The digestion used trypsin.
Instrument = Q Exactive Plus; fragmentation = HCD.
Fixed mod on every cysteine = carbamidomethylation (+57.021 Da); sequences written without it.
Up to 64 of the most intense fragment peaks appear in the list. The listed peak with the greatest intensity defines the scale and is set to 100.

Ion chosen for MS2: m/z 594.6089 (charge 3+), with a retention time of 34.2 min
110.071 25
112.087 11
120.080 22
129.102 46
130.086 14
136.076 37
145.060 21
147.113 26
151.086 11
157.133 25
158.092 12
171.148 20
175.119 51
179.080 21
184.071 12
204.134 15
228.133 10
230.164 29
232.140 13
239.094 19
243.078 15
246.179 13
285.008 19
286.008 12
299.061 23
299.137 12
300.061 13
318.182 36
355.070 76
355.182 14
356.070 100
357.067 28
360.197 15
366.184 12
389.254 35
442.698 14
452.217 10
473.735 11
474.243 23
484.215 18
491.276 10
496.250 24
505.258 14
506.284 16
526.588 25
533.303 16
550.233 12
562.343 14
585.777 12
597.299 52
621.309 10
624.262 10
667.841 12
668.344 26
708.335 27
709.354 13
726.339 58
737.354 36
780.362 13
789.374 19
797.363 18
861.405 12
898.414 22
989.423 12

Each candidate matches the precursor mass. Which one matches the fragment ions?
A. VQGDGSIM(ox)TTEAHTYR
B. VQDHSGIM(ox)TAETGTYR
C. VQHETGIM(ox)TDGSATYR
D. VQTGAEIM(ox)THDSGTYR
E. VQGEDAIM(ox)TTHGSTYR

Candidate B. Totals of matched b and y ions: 2 for A, 8 for B, 3 for C, 3 for D and 2 for E.

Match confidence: 99%
Matched peaks: 110.071 H immonium; 112.087 R-NH3 immonium; 136.076 Y immonium; 158.092 y1-NH3; 175.119 y1; 228.133 b2; 442.698 b8²⁺; 484.215 b9-H2O²⁺; 496.250 y4; 597.299 y5; 708.335 y6-H2O; 709.354 a7; 726.339 y6; 737.354 b7; 898.414 y8